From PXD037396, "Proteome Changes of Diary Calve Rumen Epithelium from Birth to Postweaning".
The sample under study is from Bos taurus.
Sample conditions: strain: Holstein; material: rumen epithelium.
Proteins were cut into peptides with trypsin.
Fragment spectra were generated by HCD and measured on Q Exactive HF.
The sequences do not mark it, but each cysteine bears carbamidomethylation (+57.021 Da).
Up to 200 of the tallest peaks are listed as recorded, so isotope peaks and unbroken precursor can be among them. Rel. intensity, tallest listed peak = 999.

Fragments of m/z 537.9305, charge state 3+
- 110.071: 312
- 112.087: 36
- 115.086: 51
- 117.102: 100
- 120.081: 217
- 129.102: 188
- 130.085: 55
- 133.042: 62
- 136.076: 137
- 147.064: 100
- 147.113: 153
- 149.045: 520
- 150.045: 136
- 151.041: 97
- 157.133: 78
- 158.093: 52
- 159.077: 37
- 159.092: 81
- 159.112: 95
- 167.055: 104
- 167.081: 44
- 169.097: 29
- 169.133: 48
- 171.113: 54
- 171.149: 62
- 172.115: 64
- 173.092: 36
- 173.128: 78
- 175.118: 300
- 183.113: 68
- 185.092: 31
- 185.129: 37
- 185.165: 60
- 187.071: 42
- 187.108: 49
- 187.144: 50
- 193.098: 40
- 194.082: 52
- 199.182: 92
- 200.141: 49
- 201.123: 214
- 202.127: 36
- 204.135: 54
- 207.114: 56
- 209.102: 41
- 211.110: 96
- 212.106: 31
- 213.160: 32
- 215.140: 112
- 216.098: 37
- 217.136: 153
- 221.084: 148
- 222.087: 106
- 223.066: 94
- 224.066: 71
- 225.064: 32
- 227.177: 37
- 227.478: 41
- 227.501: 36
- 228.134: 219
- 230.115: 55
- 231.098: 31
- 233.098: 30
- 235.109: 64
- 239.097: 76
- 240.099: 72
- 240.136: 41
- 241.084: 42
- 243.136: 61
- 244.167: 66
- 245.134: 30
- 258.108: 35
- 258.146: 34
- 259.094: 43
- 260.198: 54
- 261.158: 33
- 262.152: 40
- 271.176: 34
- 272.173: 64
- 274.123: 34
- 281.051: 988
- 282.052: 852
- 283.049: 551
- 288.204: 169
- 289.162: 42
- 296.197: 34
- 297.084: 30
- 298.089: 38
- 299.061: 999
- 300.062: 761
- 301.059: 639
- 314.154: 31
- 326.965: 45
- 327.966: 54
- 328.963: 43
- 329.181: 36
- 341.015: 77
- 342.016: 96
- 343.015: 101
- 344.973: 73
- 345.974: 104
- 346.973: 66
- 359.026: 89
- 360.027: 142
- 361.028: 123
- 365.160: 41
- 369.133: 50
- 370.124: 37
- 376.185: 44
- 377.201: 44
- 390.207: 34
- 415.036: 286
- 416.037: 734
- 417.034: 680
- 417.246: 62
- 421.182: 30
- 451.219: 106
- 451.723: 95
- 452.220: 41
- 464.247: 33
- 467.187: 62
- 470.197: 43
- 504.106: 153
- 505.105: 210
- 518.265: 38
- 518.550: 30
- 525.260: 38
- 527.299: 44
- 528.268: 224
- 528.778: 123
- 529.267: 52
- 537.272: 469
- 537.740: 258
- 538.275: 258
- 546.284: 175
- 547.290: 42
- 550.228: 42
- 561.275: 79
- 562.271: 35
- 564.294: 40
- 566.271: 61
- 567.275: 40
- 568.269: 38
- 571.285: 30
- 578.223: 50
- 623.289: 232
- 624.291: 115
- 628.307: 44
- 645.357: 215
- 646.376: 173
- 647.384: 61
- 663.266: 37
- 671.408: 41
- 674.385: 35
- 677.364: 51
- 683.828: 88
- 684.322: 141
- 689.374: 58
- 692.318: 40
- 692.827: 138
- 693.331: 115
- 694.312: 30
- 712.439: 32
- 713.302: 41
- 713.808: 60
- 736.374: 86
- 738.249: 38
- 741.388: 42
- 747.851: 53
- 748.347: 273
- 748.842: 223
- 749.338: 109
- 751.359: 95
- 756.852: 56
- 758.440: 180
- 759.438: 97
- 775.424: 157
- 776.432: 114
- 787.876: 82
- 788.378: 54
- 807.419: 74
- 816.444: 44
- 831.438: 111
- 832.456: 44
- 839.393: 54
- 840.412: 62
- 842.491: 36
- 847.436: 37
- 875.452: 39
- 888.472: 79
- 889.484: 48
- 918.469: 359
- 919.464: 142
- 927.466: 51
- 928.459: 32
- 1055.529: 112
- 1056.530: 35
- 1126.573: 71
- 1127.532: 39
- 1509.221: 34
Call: VQEEAHCLVEELR
Reliability: 0.99
PTMs: only the fixed ones; Molecular formula: C67H110N20O24S; Theoretical neutral mass: 1610.7723 Da; Mass error: -1.6 ppm; Intensity explained: 19%; Neutral mass: 1610.770 Da
Marked peaks: 110.071 (immonium H), 112.087 (immonium R-NH3), 133.042 (immonium C(cam)), 158.093 (y1-NH3), 175.118 (y1), 200.141 (a2), 211.110 (b2-NH3), 228.134 (b2), 271.176 (y2-NH3), 288.204 (y2), 329.181 (a3), 369.133 (int. AHC), 417.246 (y3), 451.219 (y7-NH3^2), 451.723 (y7-NH3^2 13C), 452.220 (y7-NH3^2 13C2), 467.187 (int. EEAH), 528.268 (y8^2), 546.284 (y4), 547.290 (y4 13C), 628.307 (y10^2), 645.357 (y5), 683.828 (y11-H2O^2), 684.322 (y11-NH3^2), 692.827 (y11^2), 693.331 (y11^2 13C), 694.312 (b6), 747.851 (y12-H2O^2), 748.347 (y12-NH3^2), 756.852 (y12^2), 758.440 (y6), 759.438 (y6 13C), 918.469 (y7), 919.464 (y7 13C), 1055.529 (y8), 1056.530 (y8 13C), 1126.573 (y9)